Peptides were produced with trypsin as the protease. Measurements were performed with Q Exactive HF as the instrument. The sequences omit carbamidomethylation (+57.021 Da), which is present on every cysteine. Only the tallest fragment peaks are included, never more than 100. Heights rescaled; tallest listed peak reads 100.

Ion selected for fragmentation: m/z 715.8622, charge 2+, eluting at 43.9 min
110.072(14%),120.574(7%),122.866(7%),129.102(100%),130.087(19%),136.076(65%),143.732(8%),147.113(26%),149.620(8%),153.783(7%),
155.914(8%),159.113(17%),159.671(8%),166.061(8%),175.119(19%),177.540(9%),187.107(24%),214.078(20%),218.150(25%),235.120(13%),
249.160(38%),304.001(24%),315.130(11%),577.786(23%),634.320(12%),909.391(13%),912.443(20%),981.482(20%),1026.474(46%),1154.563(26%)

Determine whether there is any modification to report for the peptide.
Negative.

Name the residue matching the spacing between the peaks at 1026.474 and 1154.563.
The step is 128.089; lysine (K) has residue mass 128.095 and matches it.

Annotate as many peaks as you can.
147.113 is y1 +K; 218.150 is y2 +A; 1026.474 is y9; 1154.563 is y10 +K; 577.786 is y10^2; 634.320 is b5; 129.102 is y1-H2O; 130.087 is y1-NH3; 249.160 is a2; 136.076 is imm Y

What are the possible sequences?
YLKNDESYSIAK
Confidence: firm, 99%

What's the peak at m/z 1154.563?
What appears at m/z 1154.563 is y10, namely the last 10 residues (KNDESYSIAK), charge 1+.

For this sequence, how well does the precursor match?
The calculated value is m/z 715.8617, and the resulting error is +0.7 ppm.

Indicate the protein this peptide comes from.
Type VI secretion protein, EvpB/VC_A0108 family (evpB, A0AAI8MPS7), residues 21 to 32.

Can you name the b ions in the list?
b5.